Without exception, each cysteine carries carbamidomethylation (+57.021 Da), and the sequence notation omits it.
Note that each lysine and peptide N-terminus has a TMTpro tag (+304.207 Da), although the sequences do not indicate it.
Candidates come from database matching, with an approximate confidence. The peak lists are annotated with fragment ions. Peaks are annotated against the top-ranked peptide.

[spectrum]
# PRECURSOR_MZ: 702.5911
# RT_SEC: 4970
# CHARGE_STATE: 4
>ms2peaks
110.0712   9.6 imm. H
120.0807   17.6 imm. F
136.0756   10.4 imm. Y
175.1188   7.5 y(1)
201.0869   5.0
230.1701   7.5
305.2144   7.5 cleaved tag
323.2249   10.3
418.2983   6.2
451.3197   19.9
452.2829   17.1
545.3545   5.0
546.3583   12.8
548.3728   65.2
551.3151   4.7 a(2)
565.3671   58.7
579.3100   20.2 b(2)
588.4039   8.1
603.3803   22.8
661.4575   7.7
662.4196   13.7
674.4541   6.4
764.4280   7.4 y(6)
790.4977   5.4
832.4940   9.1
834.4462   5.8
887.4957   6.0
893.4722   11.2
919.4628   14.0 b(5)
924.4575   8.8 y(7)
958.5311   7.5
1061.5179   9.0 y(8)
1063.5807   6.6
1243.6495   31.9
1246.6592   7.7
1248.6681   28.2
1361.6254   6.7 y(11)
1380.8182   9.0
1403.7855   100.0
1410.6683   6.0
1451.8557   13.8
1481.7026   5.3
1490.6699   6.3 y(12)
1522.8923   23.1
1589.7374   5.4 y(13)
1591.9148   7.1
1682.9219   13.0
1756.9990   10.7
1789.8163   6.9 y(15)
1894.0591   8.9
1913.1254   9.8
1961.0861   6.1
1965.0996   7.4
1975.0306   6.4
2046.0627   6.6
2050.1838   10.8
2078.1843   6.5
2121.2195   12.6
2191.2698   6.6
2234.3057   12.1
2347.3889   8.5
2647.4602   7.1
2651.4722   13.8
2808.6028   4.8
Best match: Q(-nh3)YPWGVAEVENGEHCDFTILR
Reliability: likely

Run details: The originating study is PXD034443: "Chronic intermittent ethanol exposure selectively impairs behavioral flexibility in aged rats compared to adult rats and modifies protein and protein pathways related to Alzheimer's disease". The sample was sourced from Rattus norvegicus. Sample details: material: hippocampus; time: young adult (8 weeks old at start); tmt mix: ethanol gavage and water gavage rats; fraction: 24. Proteins were proteolysed with trypsin. MS used: Q Exactive HF.